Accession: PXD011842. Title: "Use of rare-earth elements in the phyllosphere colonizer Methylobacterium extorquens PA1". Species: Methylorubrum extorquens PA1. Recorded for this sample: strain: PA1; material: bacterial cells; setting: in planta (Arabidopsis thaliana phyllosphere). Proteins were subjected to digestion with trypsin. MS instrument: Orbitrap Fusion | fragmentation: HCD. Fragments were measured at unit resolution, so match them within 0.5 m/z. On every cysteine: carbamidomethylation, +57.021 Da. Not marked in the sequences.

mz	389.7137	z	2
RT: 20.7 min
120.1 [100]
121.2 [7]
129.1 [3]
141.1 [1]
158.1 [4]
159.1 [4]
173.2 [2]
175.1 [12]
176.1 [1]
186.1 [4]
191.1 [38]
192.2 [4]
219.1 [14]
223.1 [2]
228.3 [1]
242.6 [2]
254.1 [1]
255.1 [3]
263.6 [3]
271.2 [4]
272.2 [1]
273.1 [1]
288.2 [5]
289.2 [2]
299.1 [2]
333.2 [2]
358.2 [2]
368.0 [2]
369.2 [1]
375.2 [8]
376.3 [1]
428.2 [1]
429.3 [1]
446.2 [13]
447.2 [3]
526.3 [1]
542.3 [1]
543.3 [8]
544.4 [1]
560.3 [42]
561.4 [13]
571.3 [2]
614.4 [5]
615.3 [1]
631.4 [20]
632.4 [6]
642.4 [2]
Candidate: FANASIR (near certain)
PTMs: none; Molecular formula: C34H55N11O10; Monoisotopic mass: 777.4133 Da; Mass error: -0.6 ppm; Protein: DUF3126 family protein (BK022_08640, A0A1S1P720); Location: 17-23; Neutral mass: 777.413 Da
Assignments:
120.1 [100] [?]
121.2 [7] [?]
129.1 [3] [?]
141.1 [1] [?]
158.1 [4] [y1-NH3]
159.1 [4] [?]
173.2 [2] [?]
175.1 [12] [y1]
176.1 [1] [?]
186.1 [4] [?]
191.1 [38] [a2]
192.2 [4] [?]
219.1 [14] [b2]
223.1 [2] [?]
228.3 [1] [?]
242.6 [2] [?]
254.1 [1] [?]
255.1 [3] [?]
263.6 [3] [?]
271.2 [4] [y2-NH3]
272.2 [1] [?]
273.1 [1] [?]
288.2 [5] [y2]
289.2 [2] [?]
299.1 [2] [?]
333.2 [2] [b3]
358.2 [2] [y3-NH3]
368.0 [2] [?]
369.2 [1] [?]
375.2 [8] [y3]
376.3 [1] [y3 13C]
428.2 [1] [?]
429.3 [1] [?]
446.2 [13] [y4]
447.2 [3] [y4 13C]
526.3 [1] [?]
542.3 [1] [?]
543.3 [8] [y5-NH3]
544.4 [1] [y5-NH3 13C]
560.3 [42] [y5]
561.4 [13] [y5 13C]
571.3 [2] [?]
614.4 [5] [?]
615.3 [1] [?]
631.4 [20] [y6]
632.4 [6] [y6 13C]
642.4 [2] [?]